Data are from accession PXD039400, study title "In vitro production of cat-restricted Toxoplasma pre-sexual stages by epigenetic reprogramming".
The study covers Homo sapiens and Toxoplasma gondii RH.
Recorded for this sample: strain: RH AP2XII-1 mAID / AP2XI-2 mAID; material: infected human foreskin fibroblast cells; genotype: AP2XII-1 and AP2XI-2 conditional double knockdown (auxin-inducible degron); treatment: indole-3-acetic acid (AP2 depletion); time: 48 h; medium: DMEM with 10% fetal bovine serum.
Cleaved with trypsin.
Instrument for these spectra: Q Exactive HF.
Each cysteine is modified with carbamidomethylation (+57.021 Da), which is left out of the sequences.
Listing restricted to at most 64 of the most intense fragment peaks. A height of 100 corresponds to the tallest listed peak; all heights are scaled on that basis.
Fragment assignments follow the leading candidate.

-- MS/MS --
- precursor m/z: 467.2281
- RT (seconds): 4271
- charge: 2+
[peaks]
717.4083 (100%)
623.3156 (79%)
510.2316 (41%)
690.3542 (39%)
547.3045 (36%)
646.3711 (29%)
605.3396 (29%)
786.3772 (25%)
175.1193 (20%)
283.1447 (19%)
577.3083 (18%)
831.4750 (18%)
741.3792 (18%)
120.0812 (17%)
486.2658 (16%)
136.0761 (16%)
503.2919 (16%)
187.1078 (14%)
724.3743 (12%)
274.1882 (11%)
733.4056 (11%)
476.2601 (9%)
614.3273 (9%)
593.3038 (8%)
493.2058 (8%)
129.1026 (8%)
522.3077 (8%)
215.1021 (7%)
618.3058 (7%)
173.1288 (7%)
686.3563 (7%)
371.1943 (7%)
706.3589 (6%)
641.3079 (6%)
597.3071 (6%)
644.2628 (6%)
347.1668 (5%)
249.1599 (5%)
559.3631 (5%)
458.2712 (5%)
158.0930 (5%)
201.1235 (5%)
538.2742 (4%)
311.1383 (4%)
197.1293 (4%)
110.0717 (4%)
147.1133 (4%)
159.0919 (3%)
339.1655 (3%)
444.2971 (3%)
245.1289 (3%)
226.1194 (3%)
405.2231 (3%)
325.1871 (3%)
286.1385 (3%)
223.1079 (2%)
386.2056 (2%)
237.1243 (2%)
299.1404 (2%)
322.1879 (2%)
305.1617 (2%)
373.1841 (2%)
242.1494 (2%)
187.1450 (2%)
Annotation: [(120.0812, "Imm-F"), (136.0761, "Imm-Y"), (158.0930, "y1-17"), (175.1193, "y1"), (283.1447, "a2"), (311.1383, "b2"), (347.1668, "y3"), (493.2058, "y4-17"), (510.2316, "y4"), (623.3156, "y5"), (786.3772, "y6")]
Best hit: FYLYGDR, probability 0.99
Calculated mass: 932.4392 Da
Precursor mass error: +2.6 ppm
Share of listed intensity explained: 30%
Measured neutral mass: 932.442 Da
Further peaks fit a co-eluting peptide: DVAVMQLR, 2+, precursor 466.26. Ions: b2 215.1021, b3 286.1385, y4 547.3045, y5 646.3711, y6 717.4083